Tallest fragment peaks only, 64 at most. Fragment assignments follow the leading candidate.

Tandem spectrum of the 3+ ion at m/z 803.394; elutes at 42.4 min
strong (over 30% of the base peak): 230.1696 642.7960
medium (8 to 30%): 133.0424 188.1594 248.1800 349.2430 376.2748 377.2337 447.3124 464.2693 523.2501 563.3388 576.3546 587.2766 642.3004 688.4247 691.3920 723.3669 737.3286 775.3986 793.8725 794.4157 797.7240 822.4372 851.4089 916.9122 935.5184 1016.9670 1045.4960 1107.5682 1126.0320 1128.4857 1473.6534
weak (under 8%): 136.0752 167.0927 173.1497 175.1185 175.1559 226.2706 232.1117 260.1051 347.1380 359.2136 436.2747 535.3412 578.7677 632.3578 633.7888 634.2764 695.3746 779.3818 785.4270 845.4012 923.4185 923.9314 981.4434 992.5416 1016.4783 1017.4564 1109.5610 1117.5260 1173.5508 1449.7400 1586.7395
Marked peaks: 376.27 is y1, 447.31 is y2, 576.35 is y3, 851.41 is y5, 1045.50 is y6, 523.25 is y6++, 1173.55 is y7, 587.28 is y7++, 1473.65 is y10, 737.33 is y10++, 1586.74 is y11, 793.87 is y11++, 923.42 is y13++, 1016.48 is y15++, 377.23 is b1, 464.27 is b2, 563.34 is b3, 723.37 is b4, 822.44 is b5, 935.52 is b6, 992.54 is b7, 1107.57 is b8, 779.38 is b11++, 916.91 is b13++, 981.44 is b14++, 578.77 is y7-NH3++, 642.30 is y8-H2O++, 642.80 is y8-NH3++, 349.24 is a1, 436.27 is a2, 535.34 is a3, 695.37 is a4, 797.72 is prec-NH3+++, 232.11 is internal-VC(+57.02)-CO, 260.11 is internal-VC(+57.02), 347.14 is internal-SVC(+57.02), 133.04 is Imm-C(cam), 230.17 is tag ion
Top hit: (+229.16)-FSVC(+57.02)VLGDQQH(+57.02)C(+57.02)DEAK(+229.16), 90%
Modifications: a TMT 6/10/11-plex tag on the N-terminus, carbamidomethylation on C4, carbamidomethylation on H11, carbamidomethylation on C12 and a TMT 6/10/11-plex tag on K16 | Formula: C96[13C]8H164N26[15N]2O33S2 | Calculated monoisotopic mass: 2407.1666 Da | Matched intensity: 73% | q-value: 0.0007 | Species: Homo sapiens

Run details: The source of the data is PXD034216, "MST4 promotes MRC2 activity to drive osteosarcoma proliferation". Material from Homo sapiens was analysed. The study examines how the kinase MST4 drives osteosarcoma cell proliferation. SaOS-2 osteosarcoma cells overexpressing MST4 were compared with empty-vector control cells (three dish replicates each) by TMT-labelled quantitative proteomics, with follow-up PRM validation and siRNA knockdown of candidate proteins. Sample conditions: strain: SaOS-2; material: osteosarcoma cells; tmt mix: MST4 overexpression and empty vector control, three replicates each. Proteins were cut into peptides with trypsin. Peptides were fragmented with HCD and the spectra were recorded on Orbitrap Fusion.